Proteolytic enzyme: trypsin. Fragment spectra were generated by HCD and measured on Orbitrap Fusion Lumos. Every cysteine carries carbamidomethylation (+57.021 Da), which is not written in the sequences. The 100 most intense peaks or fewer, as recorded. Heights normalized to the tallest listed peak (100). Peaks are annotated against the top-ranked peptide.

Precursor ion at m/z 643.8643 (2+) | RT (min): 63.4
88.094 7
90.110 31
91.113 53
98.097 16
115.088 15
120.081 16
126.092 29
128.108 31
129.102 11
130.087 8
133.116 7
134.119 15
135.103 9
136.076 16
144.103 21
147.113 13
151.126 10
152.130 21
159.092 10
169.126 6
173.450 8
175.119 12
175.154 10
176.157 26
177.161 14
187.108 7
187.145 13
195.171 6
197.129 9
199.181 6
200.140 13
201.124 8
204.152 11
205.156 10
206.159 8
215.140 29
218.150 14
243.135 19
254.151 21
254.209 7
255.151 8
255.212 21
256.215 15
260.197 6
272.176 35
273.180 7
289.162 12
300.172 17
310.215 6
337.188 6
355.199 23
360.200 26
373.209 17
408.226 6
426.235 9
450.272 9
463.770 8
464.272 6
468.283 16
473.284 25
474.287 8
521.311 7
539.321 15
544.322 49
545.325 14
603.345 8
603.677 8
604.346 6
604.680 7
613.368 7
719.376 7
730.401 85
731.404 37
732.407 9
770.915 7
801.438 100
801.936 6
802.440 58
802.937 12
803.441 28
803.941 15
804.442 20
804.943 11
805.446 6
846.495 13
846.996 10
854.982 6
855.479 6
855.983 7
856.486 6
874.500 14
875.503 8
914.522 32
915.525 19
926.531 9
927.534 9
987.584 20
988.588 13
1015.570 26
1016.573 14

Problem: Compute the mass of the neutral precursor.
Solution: It is 1285.714 Da, since (m/z − 1.00728) × 2 gives that value.

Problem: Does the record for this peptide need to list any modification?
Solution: No reportable modification.

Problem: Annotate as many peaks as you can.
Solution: immonium W at 159.092; y1 at 175.119; b3-H2O at 254.151; y2 at 289.162; b4-H2O at 355.199; y3 at 360.200; b4 at 373.209; b5-H2O at 468.283; y4 at 473.284; y4 isotope at 474.287; b6-H2O at 539.321; y5 at 544.322; y5 isotope at 545.325; y6 at 730.401; y6 isotope at 731.404; y6 2nd isotope at 732.407; y7 at 801.438; y7 isotope at 802.440; y7 2nd isotope at 803.441; y7 3rd isotope at 804.442; y8 at 914.522; y8 isotope at 915.525; b9 at 927.534; y9 at 1015.570; y9 isotope at 1016.573

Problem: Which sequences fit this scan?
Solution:
1. GTLTLAWAIANR (prob. 0.99)

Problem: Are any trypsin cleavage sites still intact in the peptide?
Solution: Missed sites: 0.

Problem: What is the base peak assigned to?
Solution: The peak at m/z 801.438 comes from y7, that is, the last 7 residues (AWAIANR), charge 1+.